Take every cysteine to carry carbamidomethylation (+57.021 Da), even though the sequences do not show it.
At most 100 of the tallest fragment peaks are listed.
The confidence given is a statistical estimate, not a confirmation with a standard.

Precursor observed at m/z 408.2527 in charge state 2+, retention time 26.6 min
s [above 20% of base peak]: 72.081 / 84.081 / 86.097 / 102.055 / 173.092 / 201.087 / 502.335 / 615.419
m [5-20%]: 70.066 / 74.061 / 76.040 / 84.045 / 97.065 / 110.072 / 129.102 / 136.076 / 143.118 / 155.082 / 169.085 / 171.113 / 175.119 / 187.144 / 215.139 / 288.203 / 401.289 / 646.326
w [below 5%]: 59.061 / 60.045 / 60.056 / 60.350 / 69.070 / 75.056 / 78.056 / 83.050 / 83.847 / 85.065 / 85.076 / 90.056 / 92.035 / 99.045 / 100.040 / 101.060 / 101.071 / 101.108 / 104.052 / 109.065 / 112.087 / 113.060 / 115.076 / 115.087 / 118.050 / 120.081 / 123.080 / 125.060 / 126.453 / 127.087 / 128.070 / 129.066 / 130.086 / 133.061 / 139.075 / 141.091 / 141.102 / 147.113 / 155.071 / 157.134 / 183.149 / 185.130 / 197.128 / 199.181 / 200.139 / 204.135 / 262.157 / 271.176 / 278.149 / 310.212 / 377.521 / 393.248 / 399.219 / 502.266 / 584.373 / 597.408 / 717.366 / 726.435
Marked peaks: 175.119 y1, 288.203 y2, 401.289 y3, 502.335 y4, 615.419 y5, 201.087 b2, 271.176 y2-NH3, 597.408 y5-H2O, 173.092 a2, 187.144 int. LT-CO, 197.128 int. LT-H2O, 215.139 int. LT, 74.061 T immonium, 84.045 E-H2O immonium, 86.097 L/I immonium, 102.055 E immonium, 112.087 R-NH3 immonium
Putative peptide: AELTILR
How sure: good, 95%
Calculated monoisotopic mass: 814.4913 Da | Share of listed intensity explained: 55% | Protein match: Transcription antitermination protein NusB (nusB, B0MDS2) | Organism: Anaerostipes caccae | Precursor neutral mass: 814.491 Da | Order not fixed by the main ion series: A1-E2

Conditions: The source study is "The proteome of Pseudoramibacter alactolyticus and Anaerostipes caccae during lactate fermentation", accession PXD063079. The study's record names Anaerostipes caccae and Pseudoramibacter alactolyticus. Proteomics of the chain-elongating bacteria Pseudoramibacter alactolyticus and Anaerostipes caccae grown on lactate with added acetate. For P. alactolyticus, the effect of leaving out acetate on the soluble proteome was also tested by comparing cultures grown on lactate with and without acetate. Sample conditions: material: cells; time: mid-exponential phase. Digested with trypsin. The instrument in this experiment was Q Exactive; ions were fragmented by HCD.